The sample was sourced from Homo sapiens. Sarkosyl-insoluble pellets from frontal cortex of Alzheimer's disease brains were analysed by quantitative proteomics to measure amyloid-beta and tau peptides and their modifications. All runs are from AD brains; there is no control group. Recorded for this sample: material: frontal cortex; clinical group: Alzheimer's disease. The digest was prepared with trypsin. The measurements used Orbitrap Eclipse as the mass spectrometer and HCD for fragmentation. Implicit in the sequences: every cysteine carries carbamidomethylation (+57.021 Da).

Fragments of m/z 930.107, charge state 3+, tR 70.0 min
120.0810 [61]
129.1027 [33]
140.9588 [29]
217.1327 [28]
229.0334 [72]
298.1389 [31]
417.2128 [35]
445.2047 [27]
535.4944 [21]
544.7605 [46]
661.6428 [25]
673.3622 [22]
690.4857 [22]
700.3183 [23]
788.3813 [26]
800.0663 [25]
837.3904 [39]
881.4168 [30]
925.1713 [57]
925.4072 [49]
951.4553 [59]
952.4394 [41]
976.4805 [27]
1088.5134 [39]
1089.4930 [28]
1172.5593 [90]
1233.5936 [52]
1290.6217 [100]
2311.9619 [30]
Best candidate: FPEAPSCSVSISHVGPIADSSPASSSSK
Probability: 60%
Could also be: anything else (40%)
Neutral mass: 2787.299 Da
Peak labels: {"Imm-F": 120.0810, "y1-H2O": 129.1027, "a2": 217.1327, "internal-PEA": 298.1389, "a4": 417.2128, "b4": 445.2047, "b13^2": 700.3183, "y9": 837.3904, "y10": 952.4394, "b19^2": 976.4805, "y24^2": 1172.5593, "y13": 1233.5936, "y14": 1290.6217}